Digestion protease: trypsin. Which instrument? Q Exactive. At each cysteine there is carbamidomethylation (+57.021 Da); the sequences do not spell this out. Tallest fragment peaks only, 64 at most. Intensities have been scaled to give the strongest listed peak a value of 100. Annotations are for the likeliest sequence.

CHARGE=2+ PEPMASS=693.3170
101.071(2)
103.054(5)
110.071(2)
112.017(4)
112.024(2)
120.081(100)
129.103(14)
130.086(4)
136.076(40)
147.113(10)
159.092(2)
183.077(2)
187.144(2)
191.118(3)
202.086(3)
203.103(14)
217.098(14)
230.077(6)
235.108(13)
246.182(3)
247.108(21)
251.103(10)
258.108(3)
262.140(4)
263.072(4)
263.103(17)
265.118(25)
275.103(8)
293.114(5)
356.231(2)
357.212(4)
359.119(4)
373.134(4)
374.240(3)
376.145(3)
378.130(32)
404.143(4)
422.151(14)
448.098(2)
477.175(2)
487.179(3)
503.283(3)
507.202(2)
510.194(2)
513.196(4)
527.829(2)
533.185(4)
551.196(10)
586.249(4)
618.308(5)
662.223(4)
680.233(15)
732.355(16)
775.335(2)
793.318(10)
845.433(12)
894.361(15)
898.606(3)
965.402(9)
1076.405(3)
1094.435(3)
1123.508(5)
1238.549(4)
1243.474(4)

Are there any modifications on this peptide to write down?
No.

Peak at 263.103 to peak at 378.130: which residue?
The gap equals 115.027 and corresponds to aspartate (D), which has a residue mass of 115.027.

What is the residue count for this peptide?
Length: 11 residues.

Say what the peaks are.
147.11 -> y1+ +K, 246.18 -> y2+ +V, 374.24 -> y3+ +Q, 503.28 -> y4+ +E, 618.31 -> y5+ +D, 732.36 -> y6+ +N, 845.43 -> y7+ +I, 1238.55 -> y10+ +DDY, 263.10 -> b2+ +FD, 378.13 -> b3+ +D, 129.10 -> y1-H2O+, 130.09 -> y1-NH3+, 356.23 -> y3-H2O+, 357.21 -> y3-NH3+, 235.11 -> a2+, 230.08 -> ND internal, 258.11 -> EQ internal, 359.12 -> NDE internal, 373.13 -> DEQ internal, 487.18 -> NDEQ internal, 101.07 -> immonium Q, 120.08 -> immonium F, 136.08 -> immonium Y

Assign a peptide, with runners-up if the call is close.
FDDYINDEQVK
Conf.: 0.99

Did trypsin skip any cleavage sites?
No, none.

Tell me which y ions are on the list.
y1, y2, y3, y4, y5, y6, y7 and y10.